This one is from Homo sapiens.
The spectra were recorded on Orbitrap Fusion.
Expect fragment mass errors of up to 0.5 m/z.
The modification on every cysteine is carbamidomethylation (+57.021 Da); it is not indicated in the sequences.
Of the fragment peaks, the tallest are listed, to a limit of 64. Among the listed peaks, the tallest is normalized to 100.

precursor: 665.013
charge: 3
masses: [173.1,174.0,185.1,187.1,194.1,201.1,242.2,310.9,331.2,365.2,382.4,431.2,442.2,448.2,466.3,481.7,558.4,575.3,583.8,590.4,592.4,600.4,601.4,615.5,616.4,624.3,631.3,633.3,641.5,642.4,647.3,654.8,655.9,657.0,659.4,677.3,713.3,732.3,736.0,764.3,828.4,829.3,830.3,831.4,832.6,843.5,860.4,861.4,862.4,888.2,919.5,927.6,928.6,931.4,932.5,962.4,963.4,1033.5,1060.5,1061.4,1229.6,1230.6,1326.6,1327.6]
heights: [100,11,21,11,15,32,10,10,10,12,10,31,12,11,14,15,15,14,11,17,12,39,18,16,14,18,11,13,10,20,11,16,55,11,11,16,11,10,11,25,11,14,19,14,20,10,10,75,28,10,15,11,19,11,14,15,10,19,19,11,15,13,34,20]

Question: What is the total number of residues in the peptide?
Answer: The peptide has 20 residues.

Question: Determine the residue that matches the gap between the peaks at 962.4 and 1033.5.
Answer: The observed gap, 71.1, agrees with the residue mass of alanine (A), 71.0.

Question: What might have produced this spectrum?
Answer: SLEGSGK[+8.0142]PPVATPSGPHSNR[+10.0083], firm, 99%

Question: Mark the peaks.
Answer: [(185.1, "y1"), (677.3, "y6"), (962.4, "y9"), (481.7, "y9++"), (1033.5, "y10"), (1326.6, "y13"), (832.6, "y17++"), (201.1, "b2"), (736.0, "b16++"), (173.1, "a2"), (431.2, "b9++ or y8++"), (615.5, "y12++ or b13++"), (764.3, "y7 or b8"), (843.5, "b9-H2O or y8-H2O"), (861.4, "y8 or b9"), (1229.6, "y12 or b13"), (963.4, "y9 isotope"), (1327.6, "y13 isotope")]

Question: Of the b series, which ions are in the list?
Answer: b2 and b16.

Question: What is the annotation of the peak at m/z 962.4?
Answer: The ion y9 accounts for m/z 962.4: the last 9 residues (TPSGPHSNR), charge 1+.

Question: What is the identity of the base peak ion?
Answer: m/z 173.1 represents a2, namely the first 2 residues (SL), charge 1+, minus CO.

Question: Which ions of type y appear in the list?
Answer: y1, y6, y9, y10, y13 and y17.